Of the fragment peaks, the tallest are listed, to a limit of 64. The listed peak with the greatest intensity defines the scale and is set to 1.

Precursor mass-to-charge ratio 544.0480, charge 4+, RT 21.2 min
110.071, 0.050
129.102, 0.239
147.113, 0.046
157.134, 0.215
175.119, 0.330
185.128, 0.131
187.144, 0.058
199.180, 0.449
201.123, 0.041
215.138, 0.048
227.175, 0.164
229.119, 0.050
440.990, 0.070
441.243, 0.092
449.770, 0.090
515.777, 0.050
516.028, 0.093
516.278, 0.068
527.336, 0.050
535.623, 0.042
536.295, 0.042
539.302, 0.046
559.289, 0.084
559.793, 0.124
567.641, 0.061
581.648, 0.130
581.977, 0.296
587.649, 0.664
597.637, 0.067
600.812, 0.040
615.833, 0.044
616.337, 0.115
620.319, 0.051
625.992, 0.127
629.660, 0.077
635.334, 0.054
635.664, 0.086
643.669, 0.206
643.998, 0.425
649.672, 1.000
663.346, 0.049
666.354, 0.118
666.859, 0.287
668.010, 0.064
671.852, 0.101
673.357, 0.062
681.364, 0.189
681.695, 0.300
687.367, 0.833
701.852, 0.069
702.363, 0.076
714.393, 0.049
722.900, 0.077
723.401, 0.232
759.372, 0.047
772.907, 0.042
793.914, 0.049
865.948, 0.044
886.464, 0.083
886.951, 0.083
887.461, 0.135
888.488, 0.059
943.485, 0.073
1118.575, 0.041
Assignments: 175.119 (y1); 449.770 (y8++); 671.852 (y12++); 587.649 (y15+++); 625.992 (y16+++); 649.672 (y17+++); 687.367 (y18+++); 515.777 (y18++++); 227.175 (b2); 886.464 (b16++); 663.346 (y12-NH3++); 714.393 (b6-H2O); 199.180 (a2); 157.134 (int. LA-CO); 185.128 (int. LA); 516.028 (y18++++ isotope); 516.278 (y18++++ 2nd isotope)
Assignment: ILADYRVPMTDRGPSVARR (90%)
Error: +2.0 ppm
Cleavages seen: 8 of 18
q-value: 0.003
Protein's organism: Akkermansia muciniphila
Precursor neutral mass: 2172.163 Da
Residues whose order the peaks leave open: Y5-V7, P8-D11, R12-V16, A17-R18

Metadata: Sample from Akkermansia muciniphila ATCC BAA-835. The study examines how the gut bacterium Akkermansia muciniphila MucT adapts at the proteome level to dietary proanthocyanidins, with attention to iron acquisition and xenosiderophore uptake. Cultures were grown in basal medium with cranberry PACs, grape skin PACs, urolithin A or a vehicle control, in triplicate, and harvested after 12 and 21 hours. The sample: strain: MucT (ATCC BAA-835); material: cells; medium: basal medium; treatment: vehicle control; time: 21 h. Digestion: trypsin. MS2 spectra: HCD, acquired on Orbitrap Exploris 480.